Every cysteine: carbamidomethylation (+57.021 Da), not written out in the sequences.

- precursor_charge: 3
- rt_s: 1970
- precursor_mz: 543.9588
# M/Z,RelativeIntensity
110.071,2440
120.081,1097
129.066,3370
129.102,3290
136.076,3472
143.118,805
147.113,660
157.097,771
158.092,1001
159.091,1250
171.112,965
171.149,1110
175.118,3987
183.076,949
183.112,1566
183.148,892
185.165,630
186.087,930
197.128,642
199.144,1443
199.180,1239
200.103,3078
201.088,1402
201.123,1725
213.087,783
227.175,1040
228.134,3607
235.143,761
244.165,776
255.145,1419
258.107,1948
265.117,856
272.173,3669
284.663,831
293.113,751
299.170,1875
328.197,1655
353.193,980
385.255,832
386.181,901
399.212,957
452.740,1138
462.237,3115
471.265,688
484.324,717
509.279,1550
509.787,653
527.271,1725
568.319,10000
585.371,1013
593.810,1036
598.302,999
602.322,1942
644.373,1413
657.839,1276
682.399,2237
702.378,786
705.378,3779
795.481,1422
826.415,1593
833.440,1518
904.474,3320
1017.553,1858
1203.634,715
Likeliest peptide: AGVAQWLAQHPAQPR (very high, 99%)
Modified residues: none | Molecular formula: C73H112N24O19 | Mass error: +0.6 ppm | Share of listed intensity explained: 59% | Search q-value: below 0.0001 | Stretches of unproven order: A1-G2, A12-Q13
Fragment assignments: {"y1": 175.12, "y2": 272.17, "y4": 471.27, "y5": 568.32, "y5++": 284.66, "y6": 705.38, "y6++": 353.19, "y7": 833.44, "y8": 904.47, "y8++": 452.74, "y9": 1017.55, "y9++": 509.28, "y10": 1203.63, "y10++": 602.32, "b2": 129.07, "b3": 228.13, "b4": 299.17, "y1-NH3": 158.09, "y2-NH3": 255.15, "y10-NH3++": 593.81, "y11-NH3++": 657.84, "internal-GV-CO": 129.10, "internal-VA-CO": 143.12, "internal-GV": 157.10, "internal-VA": 171.11, "internal-AQ": 200.10, "internal-AQW": 386.18, "H immonium": 110.07, "W immonium": 159.09}

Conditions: The protease used was trypsin. Acquired on Q Exactive with HCD.